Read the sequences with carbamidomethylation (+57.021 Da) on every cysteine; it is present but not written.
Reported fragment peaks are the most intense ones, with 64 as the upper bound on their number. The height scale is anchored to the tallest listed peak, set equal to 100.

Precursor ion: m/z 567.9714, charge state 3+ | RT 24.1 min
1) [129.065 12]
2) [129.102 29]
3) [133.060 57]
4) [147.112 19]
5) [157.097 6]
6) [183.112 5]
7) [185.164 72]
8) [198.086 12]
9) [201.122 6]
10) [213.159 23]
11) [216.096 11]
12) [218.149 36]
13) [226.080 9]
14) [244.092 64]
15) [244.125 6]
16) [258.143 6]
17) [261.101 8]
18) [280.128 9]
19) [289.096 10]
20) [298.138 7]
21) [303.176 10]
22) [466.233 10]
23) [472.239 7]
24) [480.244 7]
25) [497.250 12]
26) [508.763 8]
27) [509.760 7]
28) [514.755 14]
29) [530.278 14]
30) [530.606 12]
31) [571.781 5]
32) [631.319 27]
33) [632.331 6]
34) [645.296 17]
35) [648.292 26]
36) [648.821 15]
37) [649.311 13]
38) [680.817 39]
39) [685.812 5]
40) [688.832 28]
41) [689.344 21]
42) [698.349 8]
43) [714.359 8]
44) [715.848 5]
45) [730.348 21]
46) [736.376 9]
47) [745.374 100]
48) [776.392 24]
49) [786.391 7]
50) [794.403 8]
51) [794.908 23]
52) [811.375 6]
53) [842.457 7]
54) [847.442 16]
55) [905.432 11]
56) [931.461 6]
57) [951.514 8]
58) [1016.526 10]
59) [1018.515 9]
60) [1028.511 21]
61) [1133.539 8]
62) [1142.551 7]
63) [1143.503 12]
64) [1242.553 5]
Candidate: LVLDKDLEKSEEQR
How sure: 0.99
Could also be: none
PTMs: none | Molecular formula: C72H124N20O27 | Mass error: -1.2 ppm | Explained intensity: 40% | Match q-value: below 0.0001 | From protein: Eukaryotic translation initiation factor 5 (C37C3.2, Q22918) | Protein's organism: Caenorhabditis elegans | Measured neutral mass: 1700.892 Da
Assignments: 185.164: a2+, 213.159: b2+, 303.176: y2+, 472.239: int LDKD, 497.250: y12+++, 509.760: y8++, 530.278: y13+++, 631.319: y10++, 648.292: y5+, 688.832: y11++, 736.376: y12-H2O++, 745.374: y12++, 776.392: y6+, 786.391: y13-NH3++, 794.908: y13++, 905.432: y7+, 1018.515: y8+, 1133.539: y9+

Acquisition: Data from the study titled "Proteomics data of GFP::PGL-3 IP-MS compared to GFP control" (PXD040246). The analysed material came from Caenorhabditis elegans. Conditions of this sample: material: embryos; treatment: heat stress (26 °C); extract: GFP-Trap immunoprecipitation. Cleaved with trypsin. The mass spectrometer used was Orbitrap Exploris 480, with HCD as the fragmentation method.